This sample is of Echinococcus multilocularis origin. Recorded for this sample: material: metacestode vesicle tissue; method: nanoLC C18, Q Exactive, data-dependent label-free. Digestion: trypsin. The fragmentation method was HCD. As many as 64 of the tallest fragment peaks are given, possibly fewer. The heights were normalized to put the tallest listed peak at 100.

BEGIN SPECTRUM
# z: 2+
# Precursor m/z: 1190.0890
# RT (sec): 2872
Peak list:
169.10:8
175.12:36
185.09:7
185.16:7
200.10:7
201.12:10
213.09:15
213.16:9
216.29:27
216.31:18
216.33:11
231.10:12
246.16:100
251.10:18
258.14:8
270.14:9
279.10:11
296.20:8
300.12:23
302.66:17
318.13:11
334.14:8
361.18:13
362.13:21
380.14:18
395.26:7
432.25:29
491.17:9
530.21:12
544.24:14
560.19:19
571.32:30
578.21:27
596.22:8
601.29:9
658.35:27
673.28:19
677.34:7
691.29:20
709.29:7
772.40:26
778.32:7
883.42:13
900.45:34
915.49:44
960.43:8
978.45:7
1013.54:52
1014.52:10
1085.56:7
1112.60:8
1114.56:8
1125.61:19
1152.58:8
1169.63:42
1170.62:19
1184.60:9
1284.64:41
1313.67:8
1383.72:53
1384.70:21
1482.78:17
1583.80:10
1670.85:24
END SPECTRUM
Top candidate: DYTESISTVVDGVIQNSPIDAR, confident
Modifications: none
Chemical formula: C101H163N27O39
Calculated mass: 2378.1601 Da
Precursor error: +1.4 ppm
Share of listed intensity explained: 66%
Bond coverage: 17 of 21
Residues whose order the peaks leave open: D1-Y2, E4-S5, S7-T8, P18-I19
Ion assignments: 175.12 (y1+); 246.16 (y2+); 361.18 (y3+); 571.32 (y5+); 658.35 (y6+); 772.40 (y7+); 900.45 (y8+); 1013.54 (y9+); 1112.60 (y10+); 1169.63 (y11+); 1284.64 (y12+); 1383.72 (y13+); 1482.78 (y14+); 1670.85 (y16+); 279.10 (b2+); 380.14 (b3+); 596.22 (b5+); 709.29 (b6+); 883.42 (y8-NH3+); 1152.58 (y11-NH3+); 362.13 (b3-H2O+); 491.17 (b4-H2O+); 578.21 (b5-H2O+); 691.29 (b6-H2O+); 778.32 (b7-H2O+); 978.45 (b9-H2O+); 251.10 (a2+); 185.09 (SP internal); 185.16 (VI-CO internal); 201.12 (SI internal); 213.09 (TE-H2O internal); 213.16 (VI internal); 231.10 (TE internal); 300.12 (TES-H2O internal); 318.13 (TES internal)